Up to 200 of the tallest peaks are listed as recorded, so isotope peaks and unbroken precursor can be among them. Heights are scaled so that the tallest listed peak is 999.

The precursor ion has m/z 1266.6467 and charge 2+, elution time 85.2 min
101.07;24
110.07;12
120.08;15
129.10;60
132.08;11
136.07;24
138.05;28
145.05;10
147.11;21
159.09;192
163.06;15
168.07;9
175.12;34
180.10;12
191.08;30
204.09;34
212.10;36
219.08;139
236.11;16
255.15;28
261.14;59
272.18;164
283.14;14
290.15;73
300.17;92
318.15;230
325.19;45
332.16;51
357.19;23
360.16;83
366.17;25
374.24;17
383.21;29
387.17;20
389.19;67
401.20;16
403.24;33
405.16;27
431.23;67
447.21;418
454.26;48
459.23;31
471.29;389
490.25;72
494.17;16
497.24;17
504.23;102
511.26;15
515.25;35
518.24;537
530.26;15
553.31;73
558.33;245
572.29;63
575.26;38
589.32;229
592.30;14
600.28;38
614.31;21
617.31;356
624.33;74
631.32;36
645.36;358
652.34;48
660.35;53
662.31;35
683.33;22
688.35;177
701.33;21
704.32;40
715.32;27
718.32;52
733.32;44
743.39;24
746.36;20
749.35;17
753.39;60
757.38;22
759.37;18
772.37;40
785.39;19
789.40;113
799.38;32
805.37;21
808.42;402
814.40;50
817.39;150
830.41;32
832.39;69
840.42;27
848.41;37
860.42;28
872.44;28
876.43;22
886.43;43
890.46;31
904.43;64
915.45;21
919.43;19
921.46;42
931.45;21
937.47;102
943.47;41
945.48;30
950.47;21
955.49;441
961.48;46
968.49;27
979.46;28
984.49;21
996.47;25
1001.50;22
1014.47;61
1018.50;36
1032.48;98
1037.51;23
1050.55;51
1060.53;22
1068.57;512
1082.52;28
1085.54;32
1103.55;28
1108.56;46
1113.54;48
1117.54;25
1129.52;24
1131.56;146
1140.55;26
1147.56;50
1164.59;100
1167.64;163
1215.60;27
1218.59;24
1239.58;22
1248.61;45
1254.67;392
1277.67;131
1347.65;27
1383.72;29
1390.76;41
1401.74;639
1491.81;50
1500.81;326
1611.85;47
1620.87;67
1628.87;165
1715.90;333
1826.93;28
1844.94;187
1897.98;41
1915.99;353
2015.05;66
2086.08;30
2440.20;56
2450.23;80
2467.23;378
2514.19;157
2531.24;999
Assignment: WIM(ox)AVAESQVFSVLFYSSPNLK (98%)
PTMs: oxidation on M3 | Chemical formula: C119H178N26O33S | Calculated mass: 2531.2770 Da | Matched intensity: 67% | Cleavages seen: 19 of 21 | Neutral mass: 2531.279 Da
Annotation:
mz,ion
101.07,Q immonium
120.08,F immonium
136.07,Y immonium
147.11,y1
159.09,W immonium
191.08,int(M(ox)A-CO)
212.10,int(PN)
219.08,int(M(ox)A)
272.18,a2
300.17,b2
318.15,int(M(ox)AV)
325.19,int(PNL)
332.16,int(IM(ox)A)
374.24,y3
383.21,b3-CH4SO
389.19,int(M(ox)AVA)
431.23,int(IM(ox)AV)
447.21,b3
454.26,y4-NH3
471.29,y4
490.25,a4
518.24,b4
553.31,b5-CH4SO
558.33,y5
589.32,a5
617.31,b5
645.36,y6
660.35,a6
688.35,b6
753.39,b7-CH4SO
789.40,a7
799.38,b7-H2O
808.42,y7
817.39,b7
840.42,b8-CH4SO
876.43,a8
904.43,b8
937.47,y8-H2O
955.49,y8
968.49,b9-CH4SO
1014.47,b9-H2O
1032.48,b9
1050.55,y9-H2O
1068.57,y9
1103.55,a10
1108.56,y20-NH3(2+)
1113.54,b10-H2O
1131.56,b10
1164.59,y21-H2O(2+)
1167.64,y10
1254.67,y11
1347.65,b12-H2O
1383.72,y12-H2O
1401.74,y12
1500.81,y13
1611.85,y14-NH3
1628.87,y14
1715.90,y15
1826.93,y16-H2O
1844.94,y16
1897.98,y17-H2O
1915.99,y17
2015.05,y18
2086.08,y19

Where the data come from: Protein digestion was performed with trypsin.